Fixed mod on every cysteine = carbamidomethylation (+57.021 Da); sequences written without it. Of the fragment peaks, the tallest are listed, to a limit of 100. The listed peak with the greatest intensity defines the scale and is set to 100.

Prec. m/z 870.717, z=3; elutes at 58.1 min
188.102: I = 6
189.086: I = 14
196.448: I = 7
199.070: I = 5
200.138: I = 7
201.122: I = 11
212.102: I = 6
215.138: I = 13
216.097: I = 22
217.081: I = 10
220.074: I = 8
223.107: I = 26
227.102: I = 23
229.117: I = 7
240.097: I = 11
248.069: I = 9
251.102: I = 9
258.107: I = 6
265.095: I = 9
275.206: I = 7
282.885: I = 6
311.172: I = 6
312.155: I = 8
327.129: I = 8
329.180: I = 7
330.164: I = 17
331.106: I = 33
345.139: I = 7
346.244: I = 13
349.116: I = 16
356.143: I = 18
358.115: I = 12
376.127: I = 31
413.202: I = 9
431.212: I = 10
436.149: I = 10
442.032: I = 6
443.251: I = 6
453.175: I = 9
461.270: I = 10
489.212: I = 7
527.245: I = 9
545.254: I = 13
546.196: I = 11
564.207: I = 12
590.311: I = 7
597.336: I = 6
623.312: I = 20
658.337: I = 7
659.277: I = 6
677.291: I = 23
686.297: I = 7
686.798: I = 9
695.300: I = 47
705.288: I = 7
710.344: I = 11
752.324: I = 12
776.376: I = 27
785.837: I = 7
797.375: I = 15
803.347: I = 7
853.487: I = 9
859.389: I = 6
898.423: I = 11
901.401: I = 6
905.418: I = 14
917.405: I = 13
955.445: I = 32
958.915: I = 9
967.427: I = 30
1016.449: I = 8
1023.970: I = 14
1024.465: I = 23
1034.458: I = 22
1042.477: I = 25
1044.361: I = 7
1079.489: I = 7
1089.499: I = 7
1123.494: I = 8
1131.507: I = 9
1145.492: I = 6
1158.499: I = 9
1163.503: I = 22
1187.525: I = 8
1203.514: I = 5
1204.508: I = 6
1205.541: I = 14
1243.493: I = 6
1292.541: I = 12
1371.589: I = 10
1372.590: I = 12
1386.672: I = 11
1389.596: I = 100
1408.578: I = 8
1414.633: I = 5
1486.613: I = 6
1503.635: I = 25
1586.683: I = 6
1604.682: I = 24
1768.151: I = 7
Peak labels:
y2: 275.21
y3: 346.24
y4: 461.27
y5: 590.31
y7: 776.38
y8: 905.42
y9: 1034.46
y10: 1163.50
y11: 1292.54
y12: 1389.60
y12(2+): 695.30
y13: 1503.64
y13(2+): 752.32
y14: 1604.68
y15(2+): 859.39
y17(2+): 967.43
y18(2+): 1023.97
y20(2+): 1131.51
b2: 189.09
b3: 349.12
b4: 436.15
b5: 564.21
b6: 677.29
y9-H2O: 1016.45
y10-H2O: 1145.49
y12-H2O: 1371.59
y12-H2O(2+): 686.30
y13-NH3: 1486.61
y14-H2O: 1586.68
y17-NH3(2+): 958.92
y19-NH3(2+): 1079.49
b3-H2O: 331.11
b5-H2O: 546.20
b6-H2O: 659.28
b11-NH3: 1204.51
internal SQ-CO: 188.10
internal TD-H2O: 199.07
internal AK: 200.14
internal DI-CO: 201.12
internal NP: 212.10
internal IT: 215.14
internal SQ: 216.10
internal TD: 217.08
internal CS-CO: 220.07
internal PE: 227.10
internal DI: 229.12
internal CS: 248.07
internal SQI-H2O: 311.17
internal ITD-H2O: 312.16
internal SQI: 329.18
internal ITD: 330.16
internal PEE: 356.14
internal CSQ-H2O: 358.12
internal CSQ: 376.13
internal TDIT: 431.21
internal ITDI: 443.25
internal CSQI: 489.21
y12-H2O(2+) 13C: 686.80
y18(2+) 13C: 1024.47
y12-H2O 13C: 1372.59
Assignment: STCSQITDITNPEEEEGEEDAKK (0.99)
PTMs: only the fixed ones
Chemical formula: C104H168N28O48S
Explained intensity: 69%
Cleavages seen: 18 of 22
Protein match: Family with sequence similarity 114 member A2 (FAM114A2, A0A671TT18)
Organism: Sparus aurata

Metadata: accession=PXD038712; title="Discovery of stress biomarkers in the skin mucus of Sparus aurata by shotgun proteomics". Sample: Sparus aurata. Sample details: material: skin mucus; treatment: hypoxia. Digested with trypsin. Instrument of acquisition: Q Exactive.